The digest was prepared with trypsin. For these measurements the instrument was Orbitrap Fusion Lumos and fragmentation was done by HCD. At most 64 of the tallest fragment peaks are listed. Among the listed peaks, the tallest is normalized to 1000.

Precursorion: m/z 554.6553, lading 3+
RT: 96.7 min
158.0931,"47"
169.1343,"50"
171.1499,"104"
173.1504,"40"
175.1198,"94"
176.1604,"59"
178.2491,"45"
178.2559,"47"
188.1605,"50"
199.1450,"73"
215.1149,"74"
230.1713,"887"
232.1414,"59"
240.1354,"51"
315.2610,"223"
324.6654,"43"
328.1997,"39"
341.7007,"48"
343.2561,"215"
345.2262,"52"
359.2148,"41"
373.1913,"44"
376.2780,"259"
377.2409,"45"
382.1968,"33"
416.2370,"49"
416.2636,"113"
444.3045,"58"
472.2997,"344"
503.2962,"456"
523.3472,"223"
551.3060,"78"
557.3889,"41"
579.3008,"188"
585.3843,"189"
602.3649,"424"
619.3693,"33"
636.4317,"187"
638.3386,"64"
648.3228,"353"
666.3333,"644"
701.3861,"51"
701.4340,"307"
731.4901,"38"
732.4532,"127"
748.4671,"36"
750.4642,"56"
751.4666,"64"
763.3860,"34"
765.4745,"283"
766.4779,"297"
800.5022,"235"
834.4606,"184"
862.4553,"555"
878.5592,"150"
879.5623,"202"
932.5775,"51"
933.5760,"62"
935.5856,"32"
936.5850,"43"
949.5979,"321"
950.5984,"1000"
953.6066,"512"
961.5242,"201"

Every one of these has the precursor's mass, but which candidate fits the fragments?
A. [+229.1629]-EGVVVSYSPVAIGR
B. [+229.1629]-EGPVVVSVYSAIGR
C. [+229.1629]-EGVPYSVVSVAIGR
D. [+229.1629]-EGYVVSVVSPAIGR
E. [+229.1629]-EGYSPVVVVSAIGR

Answer: E

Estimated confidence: 0.99
Peak labels:
175.1198 y1
232.1414 y2
345.2262 y3
416.2636 y4
503.2962 y5
602.3649 y6
701.4340 y7
800.5022 y8
359.2148 b1
416.2370 b2
579.3008 b3
666.3333 b4
763.3860 b5
862.4553 b6
961.5242 b7
158.0931 y1-17
215.1149 y2-17
328.1997 y3-17
648.3228 b4-18
551.3060 a3
638.3386 a4
834.4606 a6
230.1713 intact tag